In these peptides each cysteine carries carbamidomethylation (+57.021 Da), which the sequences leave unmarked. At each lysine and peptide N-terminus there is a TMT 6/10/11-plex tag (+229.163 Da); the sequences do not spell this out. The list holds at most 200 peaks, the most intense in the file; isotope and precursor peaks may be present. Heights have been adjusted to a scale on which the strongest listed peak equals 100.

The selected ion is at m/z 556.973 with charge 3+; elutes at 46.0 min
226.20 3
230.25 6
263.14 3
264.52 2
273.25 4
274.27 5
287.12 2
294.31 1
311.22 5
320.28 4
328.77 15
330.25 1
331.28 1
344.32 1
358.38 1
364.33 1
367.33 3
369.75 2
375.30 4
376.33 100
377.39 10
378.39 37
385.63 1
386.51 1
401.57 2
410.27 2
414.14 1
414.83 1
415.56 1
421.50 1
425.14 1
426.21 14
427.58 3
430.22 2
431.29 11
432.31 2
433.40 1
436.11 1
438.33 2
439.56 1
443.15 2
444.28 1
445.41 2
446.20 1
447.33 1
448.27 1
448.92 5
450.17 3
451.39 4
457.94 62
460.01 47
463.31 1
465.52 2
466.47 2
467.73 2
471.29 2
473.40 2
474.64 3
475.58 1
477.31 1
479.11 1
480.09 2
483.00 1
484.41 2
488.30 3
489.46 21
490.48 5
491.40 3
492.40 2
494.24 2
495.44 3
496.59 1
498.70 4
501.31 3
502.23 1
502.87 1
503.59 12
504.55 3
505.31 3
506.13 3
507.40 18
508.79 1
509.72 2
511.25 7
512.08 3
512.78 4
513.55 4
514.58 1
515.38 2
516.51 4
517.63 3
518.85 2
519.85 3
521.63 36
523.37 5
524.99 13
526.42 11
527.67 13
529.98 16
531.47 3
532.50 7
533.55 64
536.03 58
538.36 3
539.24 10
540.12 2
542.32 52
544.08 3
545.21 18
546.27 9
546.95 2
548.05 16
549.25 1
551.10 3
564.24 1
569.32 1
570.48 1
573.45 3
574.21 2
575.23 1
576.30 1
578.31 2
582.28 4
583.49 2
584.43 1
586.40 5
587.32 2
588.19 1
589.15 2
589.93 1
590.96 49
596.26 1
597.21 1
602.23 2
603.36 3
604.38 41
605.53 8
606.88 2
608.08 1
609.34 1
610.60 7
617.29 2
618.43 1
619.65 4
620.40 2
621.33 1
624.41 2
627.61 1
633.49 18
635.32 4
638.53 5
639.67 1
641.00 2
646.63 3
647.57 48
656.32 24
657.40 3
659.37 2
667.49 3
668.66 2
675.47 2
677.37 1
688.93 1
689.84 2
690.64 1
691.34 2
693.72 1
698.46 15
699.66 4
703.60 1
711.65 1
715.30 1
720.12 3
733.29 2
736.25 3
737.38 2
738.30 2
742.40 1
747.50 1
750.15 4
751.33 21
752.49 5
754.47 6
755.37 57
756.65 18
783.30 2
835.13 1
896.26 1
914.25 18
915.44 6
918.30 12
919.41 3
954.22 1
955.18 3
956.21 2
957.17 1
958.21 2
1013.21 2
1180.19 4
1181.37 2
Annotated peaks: 376.33 y1, 489.46 y2, 604.38 y3, 751.33 y4, 914.25 y5, 457.94 y5(2+), 507.40 y6(2+), 431.29 b2, 656.32 b4, 328.77 b4(2+), 755.37 b5, 378.39 b5(2+), 918.30 b6, 460.01 b6(2+), 533.55 b7(2+), 590.96 b8(2+), 647.57 b9(2+), 377.39 y1+i, 432.31 b2+i, 490.48 y2+i, 605.53 y3+i, 657.40 b4+i, 752.49 y4+i, 915.44 y5+i, 919.41 b6+i
Interpretation: SNPQVYM(ox)DIK
Reliability: 99%
PTMs: oxidation on M7
Chemical formula: C68[13C]8H123N15[15N]2O22S
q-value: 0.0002
Protein match: Peptidyl-prolyl cis-trans isomerase E (PPIE, Q9UNP9)
Position in protein: 138-147
Protein's organism: Homo sapiens
Stretches of unproven order: S1-N2, P3-Q4

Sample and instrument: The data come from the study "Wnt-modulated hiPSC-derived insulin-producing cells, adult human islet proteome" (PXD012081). Sample species: Homo sapiens. Recorded for this sample: run type: fraction series; material: hiPSC-derived pancreatic endocrine cells and adult pancreatic islets (mixed in TMT pool); extract: basic pH reversed-phase peptide fraction. Protein cleavage by trypsin. How were the spectra acquired? On Orbitrap Fusion, using CID. Fragment m/z values are accurate only to about 0.5.